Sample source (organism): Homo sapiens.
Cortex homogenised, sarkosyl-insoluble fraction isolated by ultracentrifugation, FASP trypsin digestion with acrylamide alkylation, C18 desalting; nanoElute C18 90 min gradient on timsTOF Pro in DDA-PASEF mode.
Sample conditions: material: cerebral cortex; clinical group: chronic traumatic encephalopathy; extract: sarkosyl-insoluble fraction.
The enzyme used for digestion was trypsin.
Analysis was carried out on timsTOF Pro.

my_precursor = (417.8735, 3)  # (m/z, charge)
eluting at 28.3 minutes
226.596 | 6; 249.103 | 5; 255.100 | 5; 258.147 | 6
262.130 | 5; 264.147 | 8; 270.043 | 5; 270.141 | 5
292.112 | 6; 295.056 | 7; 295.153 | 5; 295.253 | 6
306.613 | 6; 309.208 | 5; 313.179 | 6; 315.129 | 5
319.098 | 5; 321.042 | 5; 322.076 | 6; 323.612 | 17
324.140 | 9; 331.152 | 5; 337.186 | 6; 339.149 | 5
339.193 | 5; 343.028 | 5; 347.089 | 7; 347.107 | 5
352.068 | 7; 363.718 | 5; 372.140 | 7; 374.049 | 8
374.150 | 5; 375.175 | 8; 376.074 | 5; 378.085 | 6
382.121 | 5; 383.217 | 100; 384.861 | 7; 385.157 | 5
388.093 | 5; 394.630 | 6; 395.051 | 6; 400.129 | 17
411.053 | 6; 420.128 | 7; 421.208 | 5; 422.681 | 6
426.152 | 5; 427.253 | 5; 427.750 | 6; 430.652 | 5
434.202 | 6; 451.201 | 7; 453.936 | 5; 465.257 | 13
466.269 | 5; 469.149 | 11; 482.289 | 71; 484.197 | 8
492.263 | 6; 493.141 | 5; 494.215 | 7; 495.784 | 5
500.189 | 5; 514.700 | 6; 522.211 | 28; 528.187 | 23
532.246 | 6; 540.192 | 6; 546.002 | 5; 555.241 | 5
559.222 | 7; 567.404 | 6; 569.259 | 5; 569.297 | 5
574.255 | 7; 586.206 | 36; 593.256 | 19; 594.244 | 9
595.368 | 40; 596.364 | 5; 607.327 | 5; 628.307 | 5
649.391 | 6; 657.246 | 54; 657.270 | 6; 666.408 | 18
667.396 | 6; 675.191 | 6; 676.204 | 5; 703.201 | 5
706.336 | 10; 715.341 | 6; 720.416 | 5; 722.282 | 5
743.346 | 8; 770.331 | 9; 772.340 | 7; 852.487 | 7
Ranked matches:
1. DM[+15.9949]HWALVAHR, probability 99%
Calculated monoisotopic mass: 1250.5979 Da
Mass error: +0.6 ppm
Backbone bonds with an ion: 5 of 9
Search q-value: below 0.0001
Residues the ladder does not order: D1-H3, A8-R10
Peak identities: y3 383.22; y4 482.29; b5 657.25; y5 595.37; b4 586.21; b4-CH4SO 522.21; y6 666.41; b3 400.13; y4-NH3 465.26; b6-CH4SO 706.34; b6 770.33; y7 852.49; y2-NH3 295.15; b3-H2O 382.12